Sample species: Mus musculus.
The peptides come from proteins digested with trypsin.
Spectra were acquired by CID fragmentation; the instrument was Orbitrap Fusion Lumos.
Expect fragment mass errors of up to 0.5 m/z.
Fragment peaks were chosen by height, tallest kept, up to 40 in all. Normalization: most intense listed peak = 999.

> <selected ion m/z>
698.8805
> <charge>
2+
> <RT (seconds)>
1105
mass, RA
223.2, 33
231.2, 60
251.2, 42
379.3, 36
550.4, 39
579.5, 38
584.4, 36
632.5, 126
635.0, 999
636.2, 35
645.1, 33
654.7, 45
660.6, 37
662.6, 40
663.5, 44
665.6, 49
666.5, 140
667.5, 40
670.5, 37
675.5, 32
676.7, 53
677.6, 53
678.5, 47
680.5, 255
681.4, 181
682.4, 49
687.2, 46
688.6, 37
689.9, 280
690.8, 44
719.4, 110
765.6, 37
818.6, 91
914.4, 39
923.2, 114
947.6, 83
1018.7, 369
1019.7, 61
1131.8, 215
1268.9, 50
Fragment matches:
379.3: b3
579.5: b5
632.5: y5
635.0: y11++
660.6: b6-H2O
678.5: b6
689.9: p-H2O++
719.4: y6
765.6: b7
818.6: y7
947.6: y8
1018.7: y9
1019.7: y9 iso1
1131.8: y10
1268.9: y11
Putative IDs:
- KHIAEVSQEVTR: confident
Chemical formula: C59H101N19O20
Monoisotopic mass: 1395.7470 Da
Precursor error: -0.4 ppm
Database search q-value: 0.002
Specificity: one end was not made by the enzyme
Order not shown by the fragments: Q8-R12